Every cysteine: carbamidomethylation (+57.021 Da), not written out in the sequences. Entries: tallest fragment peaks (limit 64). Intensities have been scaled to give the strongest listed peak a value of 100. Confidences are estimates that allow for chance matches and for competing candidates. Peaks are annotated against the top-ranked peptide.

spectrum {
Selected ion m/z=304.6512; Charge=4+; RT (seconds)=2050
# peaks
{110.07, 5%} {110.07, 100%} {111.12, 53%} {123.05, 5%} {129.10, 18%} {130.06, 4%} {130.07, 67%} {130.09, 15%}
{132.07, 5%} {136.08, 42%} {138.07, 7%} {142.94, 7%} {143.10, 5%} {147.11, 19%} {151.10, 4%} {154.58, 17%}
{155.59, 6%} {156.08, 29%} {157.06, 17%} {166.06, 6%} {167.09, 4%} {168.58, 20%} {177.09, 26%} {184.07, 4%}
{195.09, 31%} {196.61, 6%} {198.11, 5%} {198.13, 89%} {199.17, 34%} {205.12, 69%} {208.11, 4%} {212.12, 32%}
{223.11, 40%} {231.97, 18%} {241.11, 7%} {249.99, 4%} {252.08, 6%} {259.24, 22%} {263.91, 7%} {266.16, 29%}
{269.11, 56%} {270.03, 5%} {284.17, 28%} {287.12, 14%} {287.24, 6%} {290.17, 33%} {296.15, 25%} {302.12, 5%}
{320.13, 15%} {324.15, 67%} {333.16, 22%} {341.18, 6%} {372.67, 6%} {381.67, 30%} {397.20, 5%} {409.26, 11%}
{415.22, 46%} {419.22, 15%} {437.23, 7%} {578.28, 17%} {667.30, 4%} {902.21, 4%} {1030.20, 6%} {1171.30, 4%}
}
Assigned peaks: 147.11 (y1 +K) | 284.17 (y2 +H) | 415.22 (y3 +M) | 208.11 (y3++) | 578.28 (y4 +Y) | 333.16 (y5++ +S) | 324.15 (b2 +HW) | 437.23 (b3 +L) | 129.10 (y1-H2O) | 130.09 (y1-NH3) | 266.16 (y2-H2O) | 397.20 (y3-H2O) | 381.67 (y6-NH3++) | 419.22 (b3-H2O) | 296.15 (a2) | 110.07 (Imm-H) | 136.08 (Imm-Y)
Rank 1: HWLNSYMHK 0.99
Molecular formula: C56H78N16O13S
Calculated monoisotopic mass: 1214.5655 Da
Precursor error: +8.4 ppm
Share of listed intensity explained: 37%
From protein: Tuberoinfundibular peptide of 39 residues (PTH2, Q96A98)
Location: 85-93
Measured neutral mass: 1214.576 Da
Stretches of unproven order: H1-W2

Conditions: Sample organism: Homo sapiens. Enzyme used for proteolysis: trypsin. Precursors were fragmented using HCD.